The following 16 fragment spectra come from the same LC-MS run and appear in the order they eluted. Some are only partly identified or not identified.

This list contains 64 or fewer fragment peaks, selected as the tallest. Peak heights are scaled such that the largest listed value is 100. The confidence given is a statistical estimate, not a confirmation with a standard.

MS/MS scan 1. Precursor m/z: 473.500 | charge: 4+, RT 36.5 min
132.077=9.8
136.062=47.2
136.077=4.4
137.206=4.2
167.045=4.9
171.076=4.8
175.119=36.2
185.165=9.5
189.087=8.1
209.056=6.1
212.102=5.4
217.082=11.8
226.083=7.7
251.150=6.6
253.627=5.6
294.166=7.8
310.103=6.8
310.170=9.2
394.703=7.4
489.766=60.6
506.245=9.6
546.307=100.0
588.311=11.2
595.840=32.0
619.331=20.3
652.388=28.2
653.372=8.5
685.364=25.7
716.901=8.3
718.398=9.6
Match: NQESELVIHRPN[+0.9840]GQIR
Reliability: very likely
Close rivals: NQESELVIHRPNGQ[+0.9840]IR [long shot]
Too few site-determining ions to place the modification firmly.
PTMs: deamidation on N12; Molecular formula: C79H131N27O27; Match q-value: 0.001
Labelled peaks under the best match: y(9)++ (546.307) | y(8)++ (489.766) | y(1) (175.119) | y(10)++ (595.840) | y(11)++ (652.388) | y(6) (685.364) | internal ES (217.082) | y(5) (588.311) | internal HRPN[+0.9840] (506.245) | y(12)++ (716.901) | internal ES-CO (189.087) | internal HR (294.166) | b(2)-NH3 (226.083) | internal IH (251.150)

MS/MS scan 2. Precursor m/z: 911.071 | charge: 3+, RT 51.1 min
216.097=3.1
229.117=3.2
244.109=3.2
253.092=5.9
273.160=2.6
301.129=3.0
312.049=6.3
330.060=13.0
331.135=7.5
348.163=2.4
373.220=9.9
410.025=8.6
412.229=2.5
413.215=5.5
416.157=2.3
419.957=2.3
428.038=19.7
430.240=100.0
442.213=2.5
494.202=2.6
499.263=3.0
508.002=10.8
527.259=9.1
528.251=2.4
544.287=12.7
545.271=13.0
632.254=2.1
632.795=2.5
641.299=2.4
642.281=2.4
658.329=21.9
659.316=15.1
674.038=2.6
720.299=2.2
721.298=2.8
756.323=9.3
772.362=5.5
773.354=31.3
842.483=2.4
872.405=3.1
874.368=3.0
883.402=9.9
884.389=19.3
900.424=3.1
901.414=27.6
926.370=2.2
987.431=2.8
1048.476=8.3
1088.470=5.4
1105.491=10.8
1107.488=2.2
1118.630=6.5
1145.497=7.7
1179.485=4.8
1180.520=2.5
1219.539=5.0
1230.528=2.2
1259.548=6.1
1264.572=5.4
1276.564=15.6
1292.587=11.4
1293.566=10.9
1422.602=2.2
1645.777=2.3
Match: LGWSQYHDTGFYGNGFQNNN[+0.9840]GPTR
Reliability: very likely
Close rivals: LGWSQYHDTGFYGNGFQN[+0.9840]NNGPTR [long shot]
Too few site-determining ions to place the modification firmly.
PTMs: deamidation on N20; Molecular formula: C121H163N35O39; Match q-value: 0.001
Labelled peaks under the best match: y(4) (430.240) | y(7) (773.354) | y(8) (901.414) | y(8)-NH3 (884.389) | y(12) (1276.564) | y(6) (659.316) | y(5) (545.271) | b(11) (1292.587) | y(10) (1105.491) | y(8)-H2O (883.402) | y(3) (373.220) | y(7)-NH3 (756.323) | y(5)-H2O (527.259) | y(9) (1048.476) | b(10) (1145.497) | y(12)-NH3 (1259.548) | internal HD (253.092) | y(4)-NH3 (413.215) | a(11) (1264.572) | b(9) (1088.470) | y(11) (1219.539) | y(21)-NH3++ (1179.485) | internal GW (244.109) | internal SQ (216.097) | b(7) (872.405) | internal YH (301.129) | b(8) (987.431) | y(8)-H2O++ (442.213) | y(4)-H2O (412.229) | y(6)-NH3 (642.281) | y(6)-H2O (641.299) | internal YHD (416.157) | y(13)-NH3 (1422.602)

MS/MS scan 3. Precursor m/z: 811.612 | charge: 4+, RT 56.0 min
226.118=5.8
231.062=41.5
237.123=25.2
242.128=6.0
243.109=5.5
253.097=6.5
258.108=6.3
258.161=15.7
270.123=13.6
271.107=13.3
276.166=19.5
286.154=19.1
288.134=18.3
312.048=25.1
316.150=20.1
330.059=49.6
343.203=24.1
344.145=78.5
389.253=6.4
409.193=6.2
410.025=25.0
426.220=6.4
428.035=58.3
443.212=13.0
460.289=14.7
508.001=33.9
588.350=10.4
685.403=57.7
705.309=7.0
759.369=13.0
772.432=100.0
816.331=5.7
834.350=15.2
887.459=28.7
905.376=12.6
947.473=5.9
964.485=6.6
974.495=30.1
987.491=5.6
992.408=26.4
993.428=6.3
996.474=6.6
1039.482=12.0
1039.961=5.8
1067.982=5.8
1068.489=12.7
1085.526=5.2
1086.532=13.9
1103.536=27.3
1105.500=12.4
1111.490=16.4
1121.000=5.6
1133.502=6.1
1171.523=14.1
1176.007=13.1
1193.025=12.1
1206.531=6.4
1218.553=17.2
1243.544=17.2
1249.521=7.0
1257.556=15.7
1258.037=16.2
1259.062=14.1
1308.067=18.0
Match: DDIVWTYSGVRPLC[+305.0682]DDESDSPQAITR
Reliability: likely
Labelled peaks: y(7) (772.432) | b(3) (344.145) | y(6) (685.403) | b(2) (231.062) | y(9) (974.495) | y(8) (887.459) | y(10) (1103.536) | y(6)++ (343.203) | a(3) (316.150) | y(2) (276.166) | internal VW (286.154) | internal WT (288.134) | y(21)++ (1308.067) | y(11) (1218.553) | y(20)++ (1257.556) | y(2)-H2O (258.161) | y(4) (460.289) | internal WT-H2O (270.123) | y(19)++ (1176.007) | b(4) (443.212) | y(5) (588.350) | y(3) (389.253) | internal PQ (226.118) | y(10)-H2O (1085.526)

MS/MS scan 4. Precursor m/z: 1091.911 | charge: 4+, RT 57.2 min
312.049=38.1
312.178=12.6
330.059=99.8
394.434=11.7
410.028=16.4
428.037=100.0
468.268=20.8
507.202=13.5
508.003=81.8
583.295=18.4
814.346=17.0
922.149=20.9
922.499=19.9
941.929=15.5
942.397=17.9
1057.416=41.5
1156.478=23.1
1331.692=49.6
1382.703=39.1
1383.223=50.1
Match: YDVEYDGWGTYYEDPNGEDGDDDDEEYVDEDDDGVRH picked at isotope +2
Reliability: toss-up
Close rivals: YDVEYDGWGTYYEDPN[+0.9840]GEDGDDDDEEYVDEDDDGVRH picked at isotope +1 [long shot]
Either deamidation, or the instrument picked a heavier isotope.
Labelled peaks under the best match: y(9) (1057.416) | y(10) (1156.478) | y(4) (468.268) | y(5) (583.295) | y(8) (942.397) | y(2) (312.178)

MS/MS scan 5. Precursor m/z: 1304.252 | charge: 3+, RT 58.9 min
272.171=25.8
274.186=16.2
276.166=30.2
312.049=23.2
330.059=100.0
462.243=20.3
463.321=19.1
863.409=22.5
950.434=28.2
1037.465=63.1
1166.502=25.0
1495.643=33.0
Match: GETQINDM[+15.9949]LTGYGQWEYNVQANNTESSSDQAWTR picked at isotope +1
Reliability: toss-up
Labelled peaks: y(9) (1037.465) | y(13) (1495.643) | y(2) (276.166) | y(8) (950.434) | y(10) (1166.502) | y(7) (863.409) | y(3) (462.243)

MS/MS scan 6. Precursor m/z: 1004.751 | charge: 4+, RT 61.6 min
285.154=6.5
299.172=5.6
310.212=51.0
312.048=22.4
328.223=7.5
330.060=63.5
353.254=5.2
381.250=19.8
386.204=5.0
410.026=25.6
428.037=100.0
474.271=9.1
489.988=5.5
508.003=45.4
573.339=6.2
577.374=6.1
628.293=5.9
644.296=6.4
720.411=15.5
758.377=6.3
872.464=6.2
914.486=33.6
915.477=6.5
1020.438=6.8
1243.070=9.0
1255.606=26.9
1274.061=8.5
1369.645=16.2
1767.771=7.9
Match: LLTAPVLYNGNLVVGDSEGYM[+15.9949]HWVNPEDGHFVAQQK picked at isotope +2
Reliability: toss-up
Close rivals: LLTAPVLYN[+0.9840]GNLVVGDSEGYM[+15.9949]HWVNPEDGHFVAQQK picked at isotope +1 [long shot]
Either deamidation, or the instrument picked a heavier isotope.
Labelled peaks under the best match: b(3)-H2O (310.212) | y(8) (914.486) | y(11) (1255.606) | b(4)-H2O (381.250) | y(12) (1369.645) | y(6) (720.411) | y(4) (474.271) | y(22)++ (1274.061) | b(3) (328.223) | internal GNL (285.154) | y(5) (573.339) | b(6)-H2O (577.374) | internal VAQ (299.172) | y(3)-NH3 (386.204)

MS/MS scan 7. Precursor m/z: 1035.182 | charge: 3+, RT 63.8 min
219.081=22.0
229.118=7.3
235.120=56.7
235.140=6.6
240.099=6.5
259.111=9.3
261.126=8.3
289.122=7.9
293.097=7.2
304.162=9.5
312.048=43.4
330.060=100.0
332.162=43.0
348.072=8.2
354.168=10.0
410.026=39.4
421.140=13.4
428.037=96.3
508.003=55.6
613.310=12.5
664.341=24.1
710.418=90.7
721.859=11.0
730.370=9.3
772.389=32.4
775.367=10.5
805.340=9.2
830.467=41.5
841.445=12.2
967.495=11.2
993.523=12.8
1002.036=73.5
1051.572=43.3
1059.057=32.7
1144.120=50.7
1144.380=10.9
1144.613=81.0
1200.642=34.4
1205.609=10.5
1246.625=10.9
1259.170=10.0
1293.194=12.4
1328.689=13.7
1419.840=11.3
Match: AIM[+15.9949]ASDLGLNPSS[+79.9663]AGSDIRVPLPPLTEER picked at isotope +1
Reliability: long shot
Close rivals: AIM[+15.9949]ASDLGLNPS[+79.9663]SAGSDIRVPLPPLTEER picked at isotope +1 [long shot]; AIM[+15.9949]ASDLGLNPSSAGS[+79.9663]DIRVPLPPLTEER picked at isotope +1 [long shot]
Too few site-determining ions to place the modification firmly.
Protein match: Ribosome-recycling factor (frr, A0A0J4R4C3)
Labelled peaks under the best match: y(12)++ (710.418) | y(22)-H3PO4++ isotope (1144.613) | y(19)-H3PO4++ (1002.036) | y(22)-H3PO4++ (1144.120) | y(9) (1051.572) | b(3) (332.162) | y(23)-H3PO4++ (1200.642) | y(20)-H3PO4++ (1059.057) | internal M[+15.9949]ASD (421.140) | y(7) (841.445) | y(12) (1419.840) | b(8) (775.367) | y(2) (304.162) | y(4)-NH3++ (259.111)

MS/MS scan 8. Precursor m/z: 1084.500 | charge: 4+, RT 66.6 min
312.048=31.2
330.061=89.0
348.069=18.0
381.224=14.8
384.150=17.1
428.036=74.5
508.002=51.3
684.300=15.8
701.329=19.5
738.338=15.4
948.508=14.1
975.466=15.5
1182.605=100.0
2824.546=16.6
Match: AENC[+57.0215]ILVDDSSAGAQSGIAAGMEVFYFC[+57.0215]ADPHNQPIDHPK picked at isotope +3
Reliability: toss-up
Labelled peaks: y(10) (1182.605) | b(6) (701.329) | b(6)-NH3 (684.300) | y(3) (381.224) | y(8) (948.508)

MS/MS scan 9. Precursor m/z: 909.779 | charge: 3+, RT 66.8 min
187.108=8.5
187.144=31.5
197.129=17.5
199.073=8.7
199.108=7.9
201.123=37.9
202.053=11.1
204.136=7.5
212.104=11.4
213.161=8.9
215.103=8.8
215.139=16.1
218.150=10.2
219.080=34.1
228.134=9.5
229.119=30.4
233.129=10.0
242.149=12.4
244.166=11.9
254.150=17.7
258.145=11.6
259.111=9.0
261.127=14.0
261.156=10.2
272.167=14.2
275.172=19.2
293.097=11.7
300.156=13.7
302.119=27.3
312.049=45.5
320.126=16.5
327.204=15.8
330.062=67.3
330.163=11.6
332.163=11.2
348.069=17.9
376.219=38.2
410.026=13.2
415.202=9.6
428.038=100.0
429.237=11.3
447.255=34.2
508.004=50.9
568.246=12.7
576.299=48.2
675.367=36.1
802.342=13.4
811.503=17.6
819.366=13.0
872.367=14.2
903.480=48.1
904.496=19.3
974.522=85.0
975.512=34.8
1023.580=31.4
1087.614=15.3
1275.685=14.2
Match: AM[+15.9949]TLFWQHGYEATSLADLVEATGAK picked at isotope +1
Reliability: near certain
PTMs: oxidation on M2; Molecular formula: C122H184N30O39S; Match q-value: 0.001
Labelled peaks: y(10) (974.522) | y(6) (576.299) | y(9) (903.480) | y(4) (376.219) | y(2)-NH3 (201.123) | y(7) (675.367) | y(5) (447.255) | b(2) (219.080) | b(3)-H2O (302.119) | y(3) (275.172) | b(3) (320.126) | y(13) (1275.685) | internal LAD (300.156) | y(3)-NH3 (258.145) | y(2) (218.150) | b(4)-H2O (415.202)

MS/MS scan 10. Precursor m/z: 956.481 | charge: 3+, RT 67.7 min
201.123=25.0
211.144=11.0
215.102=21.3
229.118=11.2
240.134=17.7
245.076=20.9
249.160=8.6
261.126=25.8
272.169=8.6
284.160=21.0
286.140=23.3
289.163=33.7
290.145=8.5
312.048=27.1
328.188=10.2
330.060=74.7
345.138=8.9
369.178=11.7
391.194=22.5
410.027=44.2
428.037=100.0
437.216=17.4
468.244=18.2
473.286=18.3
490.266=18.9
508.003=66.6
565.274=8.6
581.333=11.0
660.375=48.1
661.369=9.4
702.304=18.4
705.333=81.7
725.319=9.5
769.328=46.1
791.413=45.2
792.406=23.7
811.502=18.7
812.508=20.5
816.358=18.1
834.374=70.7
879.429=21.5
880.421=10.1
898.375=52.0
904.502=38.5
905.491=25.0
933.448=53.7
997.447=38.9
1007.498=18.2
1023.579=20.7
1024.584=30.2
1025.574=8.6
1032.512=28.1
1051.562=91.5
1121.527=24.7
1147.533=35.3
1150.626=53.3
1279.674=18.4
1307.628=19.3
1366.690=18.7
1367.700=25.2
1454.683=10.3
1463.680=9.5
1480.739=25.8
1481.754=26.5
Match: QFITPDNVQNGVVFWNQYQDALNR picked at isotope +1
Reliability: toss-up
Close rivals: QFITPDNVQN[+0.9840]GVVFWNQYQDALNR [long shot]
Either deamidation, or the instrument picked a heavier isotope.
Labelled peaks under the best match: y(2) (289.163) | y(9) (1121.527) | y(7) (879.429) | y(10) (1307.628) | b(4) (490.266) | y(4) (473.286) | y(8) (1007.498) | y(11) (1454.683)

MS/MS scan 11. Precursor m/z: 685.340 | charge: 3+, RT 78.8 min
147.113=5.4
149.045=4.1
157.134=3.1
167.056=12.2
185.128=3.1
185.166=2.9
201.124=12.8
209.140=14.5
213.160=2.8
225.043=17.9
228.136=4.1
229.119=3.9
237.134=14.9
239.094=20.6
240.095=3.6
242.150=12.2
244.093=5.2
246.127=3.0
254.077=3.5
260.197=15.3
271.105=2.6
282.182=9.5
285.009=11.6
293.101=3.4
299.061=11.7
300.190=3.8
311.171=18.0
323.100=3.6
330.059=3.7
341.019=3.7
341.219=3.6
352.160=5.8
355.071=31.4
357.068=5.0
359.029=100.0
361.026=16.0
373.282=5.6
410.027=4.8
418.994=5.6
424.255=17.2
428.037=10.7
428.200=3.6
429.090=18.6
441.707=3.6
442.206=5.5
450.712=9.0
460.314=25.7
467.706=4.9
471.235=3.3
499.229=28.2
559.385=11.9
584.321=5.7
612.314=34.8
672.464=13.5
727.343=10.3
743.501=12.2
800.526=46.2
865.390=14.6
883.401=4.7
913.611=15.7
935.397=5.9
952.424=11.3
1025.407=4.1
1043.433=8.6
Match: HVDFIDS[+79.9663]SC[+57.0215]LGALVSILK
Reliability: toss-up
Close rivals: HVDFIDSS[+79.9663]C[+57.0215]LGALVSILK [long shot]
Too few site-determining ions to place the modification firmly.
Labelled peaks under the best match: y(8) (800.526) | b(5) (612.314) | b(4) (499.229) | y(4) (460.314) | y(9) (913.611) | y(2) (260.197) | b(2) (237.134) | a(2) (209.140) | y(6) (672.464) | internal LGA (242.150) | y(7) (743.501) | y(5) (559.385) | b(6) (727.343) | internal LVS-H2O (282.182) | b(9)-H3PO4 (1043.433) | b(3) (352.160) | a(5) (584.321) | y(3) (373.282) | b(8)-H3PO4++ (442.206) | y(1) (147.113) | b(8)-H3PO4 (883.401) | internal LVS (300.190) | internal GALV (341.219) | a(4) (471.235)

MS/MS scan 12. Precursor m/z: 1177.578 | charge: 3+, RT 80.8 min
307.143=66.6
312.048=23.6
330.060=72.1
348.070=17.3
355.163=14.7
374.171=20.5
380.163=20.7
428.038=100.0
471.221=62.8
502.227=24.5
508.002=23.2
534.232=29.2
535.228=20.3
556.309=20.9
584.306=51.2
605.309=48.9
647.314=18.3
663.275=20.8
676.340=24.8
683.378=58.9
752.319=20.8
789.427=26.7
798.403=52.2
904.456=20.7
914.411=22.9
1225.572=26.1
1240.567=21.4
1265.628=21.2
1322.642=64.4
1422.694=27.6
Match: FATEASYPPFELVDANNQIVGFDVDLANALC[+57.0215]K picked at isotope +2
Reliability: likely
Labelled peaks: y(2) (307.143) | y(12) (1322.642) | internal PPFE (471.221) | internal PPFELV (683.378) | internal PPFEL (584.306) | y(5) (605.309) | y(7) (789.427) | y(6) (676.340) | b(5)-H2O (502.227) | b(11) (1240.567) | y(11) (1265.628) | b(7)-H2O (752.319) | y(8) (904.456) | internal PFE (374.171)

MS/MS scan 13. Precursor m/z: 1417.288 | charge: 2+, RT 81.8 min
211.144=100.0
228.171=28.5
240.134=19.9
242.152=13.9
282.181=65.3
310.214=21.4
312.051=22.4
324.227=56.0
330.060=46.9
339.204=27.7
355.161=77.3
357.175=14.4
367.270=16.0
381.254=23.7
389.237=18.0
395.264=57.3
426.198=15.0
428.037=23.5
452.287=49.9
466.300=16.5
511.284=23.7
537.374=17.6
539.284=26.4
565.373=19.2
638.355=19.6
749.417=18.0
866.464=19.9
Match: AVAPLLPAADALVLDSTELNIEQVIEK picked at isotope +1
Reliability: toss-up
Labelled peaks: b(5) (452.287) | b(4) (339.204) | b(6) (565.373) | y(3) (389.237) | a(6) (537.374) | b(3) (242.152)

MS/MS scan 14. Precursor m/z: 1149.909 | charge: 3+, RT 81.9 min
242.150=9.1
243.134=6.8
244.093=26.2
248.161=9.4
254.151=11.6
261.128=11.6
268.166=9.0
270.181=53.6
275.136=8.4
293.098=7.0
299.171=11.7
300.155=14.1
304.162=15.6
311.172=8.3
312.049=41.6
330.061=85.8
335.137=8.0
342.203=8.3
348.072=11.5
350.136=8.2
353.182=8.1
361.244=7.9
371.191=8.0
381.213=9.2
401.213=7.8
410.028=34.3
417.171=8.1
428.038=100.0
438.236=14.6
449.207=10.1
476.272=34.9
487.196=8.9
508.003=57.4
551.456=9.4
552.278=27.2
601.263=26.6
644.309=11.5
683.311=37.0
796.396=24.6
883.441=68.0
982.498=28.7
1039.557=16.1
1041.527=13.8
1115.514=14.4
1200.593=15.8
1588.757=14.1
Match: GVIIQSGNDASIAIADYVAGSQDAFVSLMNGYAK picked at isotope +2
Reliability: very likely
PTMs: none; Molecular formula: C151H237N39O51S; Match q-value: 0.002
Labelled peaks: y(8) (883.441) | b(3) (270.181) | y(6) (683.311) | y(9) (982.498) | y(5) (552.278) | y(7) (796.396) | y(11) (1200.593) | y(4) (438.236) | y(31)++ (1588.757) | internal IAD (300.155) | y(3) (381.213) | internal ADY (350.136) | internal AIAD (371.191)

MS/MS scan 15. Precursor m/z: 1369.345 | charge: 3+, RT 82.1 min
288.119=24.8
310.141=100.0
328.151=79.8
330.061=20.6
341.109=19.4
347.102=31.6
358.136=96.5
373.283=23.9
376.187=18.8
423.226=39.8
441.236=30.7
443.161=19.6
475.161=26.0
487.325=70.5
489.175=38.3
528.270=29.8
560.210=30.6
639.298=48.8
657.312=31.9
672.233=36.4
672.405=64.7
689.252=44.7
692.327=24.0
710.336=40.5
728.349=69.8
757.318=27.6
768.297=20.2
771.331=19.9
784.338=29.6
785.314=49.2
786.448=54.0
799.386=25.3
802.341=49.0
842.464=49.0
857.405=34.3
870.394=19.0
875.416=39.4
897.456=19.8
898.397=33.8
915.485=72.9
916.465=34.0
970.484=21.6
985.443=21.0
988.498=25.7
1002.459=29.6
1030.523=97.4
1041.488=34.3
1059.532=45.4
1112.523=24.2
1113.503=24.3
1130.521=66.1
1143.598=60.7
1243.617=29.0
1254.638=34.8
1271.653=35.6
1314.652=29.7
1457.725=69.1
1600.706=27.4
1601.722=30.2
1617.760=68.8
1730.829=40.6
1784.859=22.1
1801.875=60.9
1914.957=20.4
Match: NDQMAELLSGALAPETLSEAFIAIC[+57.0215]GEQLDENGQNLIK picked at isotope +3
Reliability: near certain
PTMs: carbamidomethylation on C25; Molecular formula: C175H284N46O63S2; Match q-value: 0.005; Protein match: ATP synthase subunit delta (atpH, A6TG39)
Labelled peaks: internal PET-H2O (310.141) | y(9) (1030.523) | b(3) (358.136) | internal PET (328.151) | y(8) (915.485) | y(4) (487.325) | y(13) (1457.725) | y(14) (1617.760) | b(11) (1130.521) | y(6) (672.405) | y(16) (1801.875) | y(10) (1143.598) | y(7) (786.448) | b(7)-NH3 (785.314) | b(7) (802.341) | b(6) (689.252) | y(15) (1730.829) | b(4) (489.175) | b(6)-NH3 (672.233) | y(11) (1271.653) | y(11)-NH3 (1254.638) | y(15)-NH3++ (857.405) | b(8)-NH3 (898.397) | internal PETLSE (657.312) | internal C[+57.0215]GE (347.102) | internal PETL (441.236) | b(5) (560.210) | y(14)-NH3 isotope (1601.722) | internal PETLS (528.270) | b(13) (1314.652) | b(9) (1002.459) | b(7)-H2O (784.338) | b(12) (1243.617) | y(14)-NH3 (1600.706) | internal C[+57.0215]GEQ (475.161) | internal SEA (288.119) | b(11)-NH3 (1113.503) | b(11)-H2O (1112.523) | y(3) (373.283) | y(16)-NH3 (1784.859) | b(9)-NH3 (985.443) | y(17) (1914.957) | b(3)-NH3 (341.109)

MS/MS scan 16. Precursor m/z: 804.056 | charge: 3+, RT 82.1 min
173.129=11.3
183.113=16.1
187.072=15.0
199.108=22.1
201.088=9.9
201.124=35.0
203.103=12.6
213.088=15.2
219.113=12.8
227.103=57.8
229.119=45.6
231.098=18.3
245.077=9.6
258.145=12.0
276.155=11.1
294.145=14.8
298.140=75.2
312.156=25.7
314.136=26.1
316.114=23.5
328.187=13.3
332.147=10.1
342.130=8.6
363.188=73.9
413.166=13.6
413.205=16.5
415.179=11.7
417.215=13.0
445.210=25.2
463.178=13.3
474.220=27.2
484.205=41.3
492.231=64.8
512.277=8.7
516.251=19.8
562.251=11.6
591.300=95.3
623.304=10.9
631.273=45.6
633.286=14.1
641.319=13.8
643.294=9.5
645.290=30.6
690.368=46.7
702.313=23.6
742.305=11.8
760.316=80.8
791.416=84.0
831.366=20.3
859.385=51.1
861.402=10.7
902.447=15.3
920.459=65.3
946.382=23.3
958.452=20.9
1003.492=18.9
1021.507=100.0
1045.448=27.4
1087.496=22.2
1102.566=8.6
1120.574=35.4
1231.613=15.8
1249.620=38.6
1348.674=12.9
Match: ADPEAFAEDVIEVTETVVESEK picked at isotope +3
Reliability: very likely
PTMs: none; Molecular formula: C104H163N23O42
Labelled peaks: y(9) (1021.507) | y(5) (591.300) | y(7) (791.416) | internal PEA (298.140) | y(3) (363.188) | y(8) (920.459) | y(4) (492.231) | internal PE (227.103) | y(6) (690.368) | internal EV (229.119) | b(6) (631.273) | b(5) (484.205) | y(11) (1249.620) | y(10) (1120.574) | internal VT (201.124) | internal PEAFAE (645.290) | b(10) (1045.448) | y(4)-H2O (474.220) | internal TET-H2O (314.136) | internal PEAF (445.210) | b(7) (702.313) | internal AED (316.114) | b(9) (946.382) | internal PE-CO (199.108) | y(9)-H2O (1003.492) | internal TE (231.098) | internal VT-H2O (183.113) | y(11)-H2O (1231.613) | y(8)-H2O (902.447) | internal DP (213.088) | b(2) (187.072) | b(4) (413.166) | internal DVI (328.187) | internal AF (219.113) | internal TE-CO (203.103) | y(2)-H2O (258.145) | internal VT-CO (173.129) | y(2) (276.155) | internal TET (332.147) | internal EA (201.088) | internal ED (245.077) | internal DPE (342.130) | y(10)-H2O (1102.566)

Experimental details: Species: Klebsiella pneumoniae. Sample details: extract: phosphopeptide enrichment. enzyme=trypsin. Recorded on TripleTOF 5600.